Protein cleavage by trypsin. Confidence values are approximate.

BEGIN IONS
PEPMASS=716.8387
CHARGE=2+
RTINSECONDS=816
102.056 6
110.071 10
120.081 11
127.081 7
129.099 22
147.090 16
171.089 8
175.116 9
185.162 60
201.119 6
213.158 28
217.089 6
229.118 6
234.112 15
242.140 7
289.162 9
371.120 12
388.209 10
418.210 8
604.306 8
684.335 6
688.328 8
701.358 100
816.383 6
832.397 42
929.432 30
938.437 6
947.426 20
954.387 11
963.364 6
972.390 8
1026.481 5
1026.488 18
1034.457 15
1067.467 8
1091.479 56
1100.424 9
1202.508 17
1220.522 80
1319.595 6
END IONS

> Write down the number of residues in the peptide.
13 amino acid residues.

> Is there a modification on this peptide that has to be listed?
No, nothing to report.

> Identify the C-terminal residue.
Arginine, written R.

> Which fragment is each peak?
{"y1": 175.116, "y2": 289.162, "y5": 604.306, "y6": 701.358, "y7": 832.397, "y8": 947.426, "y9": 1034.457, "y10": 1091.479, "y11": 1220.522, "y12": 1319.595, "b2": 213.158, "y6-NH3": 684.335, "y11-H2O": 1202.508, "internal VE": 229.118, "E immonium": 102.056}

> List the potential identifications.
{"IVEGSDMPSVENR": "confident"}

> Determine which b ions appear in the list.
b2.

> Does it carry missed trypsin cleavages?
None were missed.

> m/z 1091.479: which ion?
The annotation at m/z 1091.479 is y10, which stands for the last 10 residues (GSDMPSVENR), charge 1+.

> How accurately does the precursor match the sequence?
theoretical_mz=716.8405; error=-2.5 ppm.